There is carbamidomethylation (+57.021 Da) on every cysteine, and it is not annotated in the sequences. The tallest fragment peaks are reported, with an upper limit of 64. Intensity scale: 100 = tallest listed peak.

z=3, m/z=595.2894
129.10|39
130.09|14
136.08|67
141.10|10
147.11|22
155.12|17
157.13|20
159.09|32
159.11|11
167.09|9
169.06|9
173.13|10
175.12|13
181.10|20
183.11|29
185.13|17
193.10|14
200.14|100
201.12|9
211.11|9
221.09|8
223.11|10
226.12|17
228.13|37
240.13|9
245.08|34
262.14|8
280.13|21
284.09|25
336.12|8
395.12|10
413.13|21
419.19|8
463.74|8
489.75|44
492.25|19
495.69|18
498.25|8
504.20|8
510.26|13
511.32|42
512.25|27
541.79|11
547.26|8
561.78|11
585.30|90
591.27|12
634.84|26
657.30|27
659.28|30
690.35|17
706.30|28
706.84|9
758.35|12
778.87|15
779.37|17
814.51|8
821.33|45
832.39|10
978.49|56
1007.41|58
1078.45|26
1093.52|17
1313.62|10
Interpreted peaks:
mz,ion
147.11,y1 +K
262.14,y2 +D
510.26,y4 +TF
978.49,y8
489.75,y8 2+
1093.52,y9 +D
547.26,y9 2+
657.30,y11 2+ +GY
706.84,y12 2+ +V
778.87,y14 2+ +GS
228.13,b2 +NL
129.10,y1-H2O
130.09,y1-NH3
492.25,y4-H2O
211.11,b2-NH3
200.14,a2
336.12,GYD internal
136.08,immonium Y
779.37,y14 2+ 13C
Peptide call: NLGSVGYDPNEKTFDK
Confidence: confident, 99%
Modifications: none
Error: +2.2 ppm
Bonds covered: 8 of 15
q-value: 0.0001
Source protein: Propionyl-CoA carboxylase alpha chain, mitochondrial (PCCA, P05165)

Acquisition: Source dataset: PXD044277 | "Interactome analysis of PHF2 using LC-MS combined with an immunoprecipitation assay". Sample: Homo sapiens. Recorded for this sample: strain: HepG2; material: cells; genotype: overexpression of Flag/SBP-tagged PHF2; extract: streptavidin affinity pull-down; treatment: bait: Flag/SBP-PHF2. Protein digestion was performed with trypsin. Instrument: Q Exactive; fragmentation: HCD.